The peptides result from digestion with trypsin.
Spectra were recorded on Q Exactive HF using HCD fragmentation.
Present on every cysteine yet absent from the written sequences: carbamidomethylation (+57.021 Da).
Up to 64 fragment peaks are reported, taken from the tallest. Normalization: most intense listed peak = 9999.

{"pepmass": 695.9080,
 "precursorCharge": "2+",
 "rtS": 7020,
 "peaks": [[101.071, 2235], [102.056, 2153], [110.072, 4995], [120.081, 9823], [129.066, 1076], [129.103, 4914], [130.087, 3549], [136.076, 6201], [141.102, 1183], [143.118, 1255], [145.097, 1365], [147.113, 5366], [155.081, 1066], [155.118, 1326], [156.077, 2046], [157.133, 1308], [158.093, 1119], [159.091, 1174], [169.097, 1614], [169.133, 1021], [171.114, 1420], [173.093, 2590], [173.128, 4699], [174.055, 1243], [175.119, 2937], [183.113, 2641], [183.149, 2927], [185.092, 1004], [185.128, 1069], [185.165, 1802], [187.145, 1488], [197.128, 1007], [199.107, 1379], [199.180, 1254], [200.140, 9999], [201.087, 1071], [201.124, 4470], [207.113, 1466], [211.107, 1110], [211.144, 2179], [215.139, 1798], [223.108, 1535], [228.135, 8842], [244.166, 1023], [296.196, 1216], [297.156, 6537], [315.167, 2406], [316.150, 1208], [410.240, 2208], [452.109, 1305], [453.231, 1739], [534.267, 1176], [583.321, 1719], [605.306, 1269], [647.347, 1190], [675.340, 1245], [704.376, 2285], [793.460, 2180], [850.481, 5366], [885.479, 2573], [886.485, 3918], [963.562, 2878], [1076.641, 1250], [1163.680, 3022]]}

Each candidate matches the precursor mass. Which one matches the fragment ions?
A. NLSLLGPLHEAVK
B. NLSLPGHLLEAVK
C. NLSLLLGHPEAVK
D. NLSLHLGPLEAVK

Best fit: A

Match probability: 99%
Annotation: 102.056 -> immonium E, 110.072 -> immonium H, 129.103 -> y1-18, 130.087 -> y1-17, 147.113 -> y1, 200.140 -> a2, 211.107 -> b2-17, 228.135 -> b2, 297.156 -> b3-18, 315.167 -> b3, 410.240 -> b4-18, 583.321 -> y5, 793.460 -> y7, 850.481 -> y8, 963.562 -> y9, 1076.641 -> y10, 1163.680 -> y11